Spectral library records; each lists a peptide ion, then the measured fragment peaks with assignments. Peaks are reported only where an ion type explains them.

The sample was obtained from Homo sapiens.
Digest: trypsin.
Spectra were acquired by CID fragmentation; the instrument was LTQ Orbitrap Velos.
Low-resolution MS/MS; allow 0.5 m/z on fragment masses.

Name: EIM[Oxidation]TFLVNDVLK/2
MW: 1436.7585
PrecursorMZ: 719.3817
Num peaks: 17
372.29 83 b3-H2O
473.34 68 b4-H2O
588.47 262 y5
589.37 67 y5 M+1
620.32 363 b5-H2O
687.40 590 y6
688.28 134 y6 M+1
710.58 72 parent-H2O^2
733.44 130 b6-H2O
751.56 121 b6
800.46 999 y7
801.51 302 y7 M+1
832.63 145 b7-H2O
850.73 86 b7
947.72 193 y8
948.78 66 y8 M+1
1048.63 82 y9
Assignment confidence: almost certain

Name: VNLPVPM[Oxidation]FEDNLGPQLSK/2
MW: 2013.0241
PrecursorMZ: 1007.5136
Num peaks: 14
407.26 40 b4-NH3
506.41 47 b5-NH3
523.46 86 b5
572.50 92 y5
629.54 75 y6
746.61 999 y13^2
844.68 737 y15^2
856.52 131 y8
971.75 35 y9
1100.79 35 y10
1247.95 190 y11
1491.78 896 y13
1688.01 98 y15
1688.97 41 y15 M+1
Assignment confidence: almost certain

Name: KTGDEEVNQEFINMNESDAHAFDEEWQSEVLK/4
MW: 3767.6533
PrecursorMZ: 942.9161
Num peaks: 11
759.28 104 b7
818.54 235 b14^2
875.64 151 b15^2
889.55 135 y7
1010.64 194 y17^2
1067.86 999 y18^2
1076.58 97 b19^2
1133.07 193 y19^2
1170.71 310 b30^3
1190.03 544 y20^2
1320.35 286 y22^2
Assignment confidence: almost certain

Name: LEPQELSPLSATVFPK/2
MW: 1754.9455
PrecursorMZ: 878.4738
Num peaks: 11
710.39 39 b6
748.50 72 y14-H2O^2
757.88 999 y14^2
797.43 23 b7
798.58 14 b7 M+1
959.59 64 y9
1046.62 114 y10
1047.66 71 y10 M+1
1159.67 32 y11
1288.89 34 y12
1289.90 11 y12 M+1
Assignment confidence: almost certain

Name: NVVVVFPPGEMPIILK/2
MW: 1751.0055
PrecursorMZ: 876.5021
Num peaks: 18
313.21 118 b3
412.30 75 b4
494.26 42 b5-NH3
511.35 109 b5
547.88 45 y10^2
583.59 44 y5
621.58 54 y11^2
641.42 147 b6-NH3
642.45 48 b6-NH3 M+1
658.48 220 b6
770.17 130 y14^2
852.63 37 b8
1094.69 999 y10
1095.78 307 y10 M+1
1241.81 90 y11
1242.88 67 y11 M+1
1439.93 67 y13
1492.88 47 b14
Assignment confidence: almost certain